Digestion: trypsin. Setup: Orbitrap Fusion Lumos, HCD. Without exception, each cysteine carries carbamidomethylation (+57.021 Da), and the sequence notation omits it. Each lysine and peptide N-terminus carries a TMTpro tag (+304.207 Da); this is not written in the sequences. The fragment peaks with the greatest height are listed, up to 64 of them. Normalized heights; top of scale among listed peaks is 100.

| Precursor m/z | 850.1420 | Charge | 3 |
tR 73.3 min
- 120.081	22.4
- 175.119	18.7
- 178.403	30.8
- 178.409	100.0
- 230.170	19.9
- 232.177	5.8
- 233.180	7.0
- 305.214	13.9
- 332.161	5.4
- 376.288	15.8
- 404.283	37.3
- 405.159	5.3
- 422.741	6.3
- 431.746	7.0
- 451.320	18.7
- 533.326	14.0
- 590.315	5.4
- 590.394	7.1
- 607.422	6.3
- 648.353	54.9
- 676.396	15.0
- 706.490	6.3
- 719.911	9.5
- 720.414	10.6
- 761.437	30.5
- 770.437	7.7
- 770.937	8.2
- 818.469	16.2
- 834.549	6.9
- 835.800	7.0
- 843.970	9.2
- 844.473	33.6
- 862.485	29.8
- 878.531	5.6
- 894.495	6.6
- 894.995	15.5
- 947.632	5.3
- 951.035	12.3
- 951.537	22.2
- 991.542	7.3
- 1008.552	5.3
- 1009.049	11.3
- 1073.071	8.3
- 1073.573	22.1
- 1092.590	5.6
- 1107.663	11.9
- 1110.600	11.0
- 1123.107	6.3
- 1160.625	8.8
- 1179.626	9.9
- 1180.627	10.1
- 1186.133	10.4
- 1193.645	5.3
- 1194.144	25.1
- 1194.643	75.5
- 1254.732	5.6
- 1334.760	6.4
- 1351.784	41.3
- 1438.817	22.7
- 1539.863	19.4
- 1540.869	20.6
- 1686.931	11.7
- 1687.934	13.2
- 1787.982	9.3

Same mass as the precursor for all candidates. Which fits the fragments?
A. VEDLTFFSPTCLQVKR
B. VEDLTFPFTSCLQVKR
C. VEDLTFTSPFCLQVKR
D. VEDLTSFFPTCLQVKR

(C)

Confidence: secure
Peak assignments:
175.119 y1
607.422 y2
706.490 y3
834.549 y4
947.632 y5
1107.663 y6
1254.732 y7
1351.784 y8
676.396 y8^2
1438.817 y9
719.911 y9^2
1539.863 y10
770.437 y10^2
1686.931 y11
843.970 y11^2
1787.982 y12
894.495 y12^2
951.035 y13^2
1008.552 y14^2
1073.071 y15^2
404.283 b1
533.326 b2
648.353 b3
761.437 b4
862.485 b5
1110.600 b7
590.394 y2-NH3
1334.760 y8-NH3
991.542 b6-H2O
1092.590 b7-H2O
1179.626 b8-H2O
376.288 a1
844.473 prec-NH3^3
332.161 internal SPF
405.159 internal PFC
120.081 F immonium
305.214 intact tag
720.414 y9^2 iso1
770.937 y10^2 iso1
951.537 y13^2 iso1
1009.049 y14^2 iso1
1180.627 b8-H2O iso1
1540.869 y10 iso1
1687.934 y11 iso1